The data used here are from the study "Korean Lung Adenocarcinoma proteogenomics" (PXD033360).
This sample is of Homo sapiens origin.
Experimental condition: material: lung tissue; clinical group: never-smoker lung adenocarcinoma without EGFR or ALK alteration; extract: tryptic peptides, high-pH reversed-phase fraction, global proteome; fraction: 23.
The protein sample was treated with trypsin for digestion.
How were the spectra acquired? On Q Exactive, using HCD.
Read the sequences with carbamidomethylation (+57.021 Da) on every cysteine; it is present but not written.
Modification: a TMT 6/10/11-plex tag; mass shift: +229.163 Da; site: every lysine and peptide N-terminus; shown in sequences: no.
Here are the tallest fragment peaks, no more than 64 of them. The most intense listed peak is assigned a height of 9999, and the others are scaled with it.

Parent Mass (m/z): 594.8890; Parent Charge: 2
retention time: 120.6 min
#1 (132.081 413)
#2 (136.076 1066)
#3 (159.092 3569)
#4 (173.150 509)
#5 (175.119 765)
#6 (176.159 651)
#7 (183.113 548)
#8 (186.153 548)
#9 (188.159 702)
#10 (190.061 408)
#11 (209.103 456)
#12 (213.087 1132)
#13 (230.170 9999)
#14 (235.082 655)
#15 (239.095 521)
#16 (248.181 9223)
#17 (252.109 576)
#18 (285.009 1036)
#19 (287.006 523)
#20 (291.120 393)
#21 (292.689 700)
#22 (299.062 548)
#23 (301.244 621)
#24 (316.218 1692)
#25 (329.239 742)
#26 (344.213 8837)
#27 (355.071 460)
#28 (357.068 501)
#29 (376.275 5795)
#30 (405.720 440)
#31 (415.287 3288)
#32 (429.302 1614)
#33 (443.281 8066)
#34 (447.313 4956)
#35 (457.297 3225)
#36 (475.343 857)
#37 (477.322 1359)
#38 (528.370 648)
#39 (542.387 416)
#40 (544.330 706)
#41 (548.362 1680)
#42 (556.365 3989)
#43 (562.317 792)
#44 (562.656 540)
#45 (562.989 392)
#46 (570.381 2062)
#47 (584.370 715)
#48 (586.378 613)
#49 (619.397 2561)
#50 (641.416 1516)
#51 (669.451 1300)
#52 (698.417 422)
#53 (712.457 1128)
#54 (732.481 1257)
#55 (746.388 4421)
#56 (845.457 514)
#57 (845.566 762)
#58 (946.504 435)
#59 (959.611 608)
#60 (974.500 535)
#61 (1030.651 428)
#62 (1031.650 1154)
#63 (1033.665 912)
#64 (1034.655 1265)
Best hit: NLIAATK - confident, 99%
PTMs: only the fixed ones
Elemental formula: C48[13C]8H99N11[15N]2O14
Monoisotopic mass: 1187.7644 Da
Precursor mass error: -0.8 ppm
Cleavages seen: 6 of 6
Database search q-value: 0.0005
Protein: Rho GTPase-activating protein 10 (ARHGAP10, A1A4S6)
Protein positions: 45-51
Taxon: Homo sapiens
Neutral mass: 1187.763 Da
Order taken from the database: none
Matched peaks: 376.275: y1, 477.322: y2, 548.362: y3, 619.397: y4, 732.481: y5, 845.566: y6, 344.213: b1, 457.297: b2, 570.381: b3, 641.416: b4, 712.457: b5, 316.218: a1, 429.302: a2, 542.387: a3, 586.378: precursor-NH3++, 230.170: whole tag